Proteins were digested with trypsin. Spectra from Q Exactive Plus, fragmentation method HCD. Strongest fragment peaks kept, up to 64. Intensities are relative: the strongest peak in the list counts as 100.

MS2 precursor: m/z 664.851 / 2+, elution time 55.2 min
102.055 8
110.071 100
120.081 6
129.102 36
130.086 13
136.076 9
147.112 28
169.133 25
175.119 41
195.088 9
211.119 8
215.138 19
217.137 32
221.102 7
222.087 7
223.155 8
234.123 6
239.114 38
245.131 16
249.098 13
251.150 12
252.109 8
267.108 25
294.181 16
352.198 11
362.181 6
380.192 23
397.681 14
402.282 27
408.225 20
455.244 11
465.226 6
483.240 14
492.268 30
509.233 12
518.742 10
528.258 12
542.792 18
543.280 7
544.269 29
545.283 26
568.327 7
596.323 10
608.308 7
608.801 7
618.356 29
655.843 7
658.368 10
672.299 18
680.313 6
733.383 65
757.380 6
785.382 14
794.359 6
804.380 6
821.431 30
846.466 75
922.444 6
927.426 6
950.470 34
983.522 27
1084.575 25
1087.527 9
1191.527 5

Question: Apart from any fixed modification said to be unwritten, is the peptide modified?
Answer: None.

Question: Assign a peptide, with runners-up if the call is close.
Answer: LMTHLDTDVKR
Match confidence: high, 99%

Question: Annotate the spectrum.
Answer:
| m/z | ion |
|---|---|
| 110.071 | immonium H |
| 175.119 | y1 |
| 211.119 | internal TH-28 |
| 217.137 | a2 |
| 221.102 | internal TH-18 |
| 223.155 | internal HL-28 |
| 239.114 | internal TH |
| 245.131 | b2 |
| 251.150 | internal HL |
| 352.198 | internal THL |
| 402.282 | y3 |
| 455.244 | a4 |
| 465.226 | b4-18 |
| 483.240 | b4 |
| 492.268 | y8(2+) |
| 542.792 | y9(2+) |
| 568.327 | a5 |
| 596.323 | b5 |
| 608.308 | y10(2+) |
| 618.356 | y5 |
| 655.843 | prec-18(2+) |
| 733.383 | y6 |
| 846.466 | y7 |
| 927.426 | b8 |
| 983.522 | y8 |
| 1084.575 | y9 |

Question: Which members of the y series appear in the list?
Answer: y1, y3, y5, y6, y7, y8, y9 and y10.

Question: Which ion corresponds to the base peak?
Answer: The peak at m/z 110.071 is assigned to immonium H, which represents the immonium ion of histidine.

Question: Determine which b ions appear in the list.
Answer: b2, b4, b5 and b8.